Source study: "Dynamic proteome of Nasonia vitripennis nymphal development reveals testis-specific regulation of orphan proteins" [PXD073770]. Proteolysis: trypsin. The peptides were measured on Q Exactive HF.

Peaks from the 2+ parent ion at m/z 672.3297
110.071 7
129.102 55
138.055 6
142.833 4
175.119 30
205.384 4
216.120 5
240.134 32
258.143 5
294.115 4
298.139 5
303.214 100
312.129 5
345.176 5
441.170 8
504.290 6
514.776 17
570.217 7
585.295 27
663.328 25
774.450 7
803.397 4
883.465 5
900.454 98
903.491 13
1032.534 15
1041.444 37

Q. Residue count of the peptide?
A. 11 residues.

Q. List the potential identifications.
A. SSHEEKDLDKR [99%]

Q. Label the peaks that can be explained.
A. 110.071 imm(H), 175.119 y(1)+, 240.134 internal EK-H2O, 258.143 internal EK, 294.115 b(3)-H2O+, 303.214 y(2)+, 312.129 b(3)+, 441.170 b(4)+, 570.217 b(5)+, 585.295 y(9)++, 663.328 prec-H2O++, 774.450 y(6)+, 903.491 y(7)+, 1032.534 y(8)+, 1041.444 b(9)+